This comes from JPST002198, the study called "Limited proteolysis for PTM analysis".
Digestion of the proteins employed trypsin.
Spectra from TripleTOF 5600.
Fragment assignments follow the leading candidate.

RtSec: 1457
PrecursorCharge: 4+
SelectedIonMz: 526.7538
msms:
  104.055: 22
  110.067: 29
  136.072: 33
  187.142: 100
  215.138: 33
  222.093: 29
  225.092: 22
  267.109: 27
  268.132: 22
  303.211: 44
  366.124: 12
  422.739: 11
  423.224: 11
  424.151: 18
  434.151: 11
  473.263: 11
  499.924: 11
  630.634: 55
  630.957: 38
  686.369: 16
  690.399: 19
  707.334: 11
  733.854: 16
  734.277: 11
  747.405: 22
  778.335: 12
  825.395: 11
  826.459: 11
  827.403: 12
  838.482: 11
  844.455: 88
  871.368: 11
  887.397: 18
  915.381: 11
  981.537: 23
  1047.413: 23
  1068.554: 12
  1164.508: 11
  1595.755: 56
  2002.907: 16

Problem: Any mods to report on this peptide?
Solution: No, there is none to report.

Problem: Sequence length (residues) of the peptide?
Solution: Length: 17 residues.

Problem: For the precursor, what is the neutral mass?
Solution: Computed: 2102.986 Da. Method: (m/z − 1.00728) × 4.

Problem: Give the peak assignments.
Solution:
| m/z | ion |
|---|---|
| 303.211 | y2 +KR |
| 747.405 | y6 |
| 844.455 | y7 +P |
| 1068.554 | y9 +SH |
| 733.854 | y12^2 +FNH |
| 1595.755 | y13 +E |
| 630.634 | y15^3 +MY |
| 2002.907 | y16 +L |
| 215.138 | b2 +TL |
| 778.335 | b13-18^2 |
| 187.142 | a2 |
| 424.151 | int(MYE) |
| 104.055 | M immonium |

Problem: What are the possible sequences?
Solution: TLMYEFNHSHPSEVEKR
Confidence: very high
Lower-ranked matches: none

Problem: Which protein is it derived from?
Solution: Galactoside O-acetyltransferase (lacA, P07464, Escherichia coli), residues 31 to 47.

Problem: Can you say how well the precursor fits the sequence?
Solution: m/z calculated: 526.7534. Resulting error: +0.8 ppm.

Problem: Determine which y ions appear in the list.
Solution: y2, y6, y7, y9, y12, y13, y15 and y16.